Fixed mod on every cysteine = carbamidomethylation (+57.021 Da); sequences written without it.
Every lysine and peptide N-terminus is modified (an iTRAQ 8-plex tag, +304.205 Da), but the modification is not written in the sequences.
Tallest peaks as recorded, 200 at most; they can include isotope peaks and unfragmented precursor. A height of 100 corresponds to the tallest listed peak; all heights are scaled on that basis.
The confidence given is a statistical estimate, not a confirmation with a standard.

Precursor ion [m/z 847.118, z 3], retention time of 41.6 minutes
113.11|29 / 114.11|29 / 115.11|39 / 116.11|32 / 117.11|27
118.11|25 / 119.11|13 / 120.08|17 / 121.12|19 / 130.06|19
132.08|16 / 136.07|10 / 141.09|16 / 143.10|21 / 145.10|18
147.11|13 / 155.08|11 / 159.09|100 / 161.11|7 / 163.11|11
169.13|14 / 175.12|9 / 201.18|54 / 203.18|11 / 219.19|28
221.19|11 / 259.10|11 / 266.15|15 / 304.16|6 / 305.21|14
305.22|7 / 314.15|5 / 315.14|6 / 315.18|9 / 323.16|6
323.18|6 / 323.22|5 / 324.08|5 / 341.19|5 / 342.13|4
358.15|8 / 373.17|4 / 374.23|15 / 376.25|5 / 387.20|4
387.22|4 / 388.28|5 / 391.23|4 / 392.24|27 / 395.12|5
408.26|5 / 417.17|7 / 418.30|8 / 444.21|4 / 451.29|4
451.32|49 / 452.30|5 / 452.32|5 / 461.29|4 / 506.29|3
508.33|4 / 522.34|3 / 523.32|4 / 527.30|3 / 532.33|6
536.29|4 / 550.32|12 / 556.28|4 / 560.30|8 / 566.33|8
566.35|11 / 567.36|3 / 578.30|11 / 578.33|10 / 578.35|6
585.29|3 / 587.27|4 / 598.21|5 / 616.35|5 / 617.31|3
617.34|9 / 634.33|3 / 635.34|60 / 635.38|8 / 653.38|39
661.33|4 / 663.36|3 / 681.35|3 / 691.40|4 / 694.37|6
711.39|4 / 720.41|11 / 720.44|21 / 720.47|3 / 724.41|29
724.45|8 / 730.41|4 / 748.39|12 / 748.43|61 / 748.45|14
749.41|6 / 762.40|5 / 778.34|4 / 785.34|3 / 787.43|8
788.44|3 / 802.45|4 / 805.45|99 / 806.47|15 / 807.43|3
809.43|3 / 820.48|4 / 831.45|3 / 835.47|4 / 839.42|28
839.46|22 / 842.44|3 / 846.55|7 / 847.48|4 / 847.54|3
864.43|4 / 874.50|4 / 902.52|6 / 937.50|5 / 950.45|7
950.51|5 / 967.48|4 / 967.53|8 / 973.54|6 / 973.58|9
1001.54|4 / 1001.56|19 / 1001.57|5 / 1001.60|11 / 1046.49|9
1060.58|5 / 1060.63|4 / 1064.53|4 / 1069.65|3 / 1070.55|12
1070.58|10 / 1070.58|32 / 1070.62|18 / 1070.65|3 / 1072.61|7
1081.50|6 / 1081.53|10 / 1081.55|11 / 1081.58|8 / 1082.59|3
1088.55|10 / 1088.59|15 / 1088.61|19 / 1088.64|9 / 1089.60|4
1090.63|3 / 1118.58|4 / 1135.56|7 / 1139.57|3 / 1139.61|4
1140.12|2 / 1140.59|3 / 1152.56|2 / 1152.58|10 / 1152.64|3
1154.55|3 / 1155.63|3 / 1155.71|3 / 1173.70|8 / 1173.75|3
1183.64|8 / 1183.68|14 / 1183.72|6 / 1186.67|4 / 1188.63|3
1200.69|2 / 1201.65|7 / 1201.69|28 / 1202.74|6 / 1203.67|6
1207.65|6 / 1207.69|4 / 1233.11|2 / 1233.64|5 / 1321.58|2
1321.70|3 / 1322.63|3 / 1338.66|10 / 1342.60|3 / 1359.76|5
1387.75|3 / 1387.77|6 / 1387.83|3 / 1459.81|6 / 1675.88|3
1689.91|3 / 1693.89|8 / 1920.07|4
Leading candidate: SWGLGPVSLWANQDASDK
Confidence: 0.99
Alternative assignments: -
Modified residues: only the fixed ones | Formula: C100[13C]14H175N29[15N]2O34 | Matched intensity: 48% | Backbone bonds with an ion: 17 of 17 | Order not fixed by the main ion series: none
Annotated peaks: 159.09 imm. W; 805.45 b5; 748.43 b4; 635.34 b3; 451.32 y1; 115.11 reporter ion; 653.38 y3; 116.11 reporter ion; 1070.58 b8-H2O; 113.11 reporter ion; 114.11 reporter ion; 724.41 y4; 1201.69 b9; 117.11 reporter ion; 392.24 b1; 118.11 reporter ion; 839.46 y5; 720.44 a4; 121.12 reporter ion; 1001.56 b7; 1088.61 b8; 1183.68 b9-H2O; 119.11 reporter ion; 550.32 a2; 566.35 y2; 1081.55 y7; 578.33 b2; 1152.58 y8; 1338.66 y9; 973.58 a7; 617.34 b3-H2O; 560.30 b2-H2O; 635.38 y3-H2O; 1173.70 a9; 787.43 b5-H2O; 1135.56 y8-NH3; 902.52 b6; 1387.77 b10; 452.32 y1 iso1; 387.20 internal SLW; 967.48 y6; 1064.53 y7-NH3; 730.41 b4-H2O; 661.33 y9-NH3²⁺; 567.36 y2 iso1

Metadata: The sample was obtained from Arachis hypogaea. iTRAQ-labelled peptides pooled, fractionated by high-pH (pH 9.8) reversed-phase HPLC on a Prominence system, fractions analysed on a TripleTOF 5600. Experimental condition: run type: fraction series; material: shell; extract: high-pH reversed-phase peptide fraction; itraq channels: mixed treatment conditions. Proteins were digested with trypsin. Recorded on TripleTOF 5600.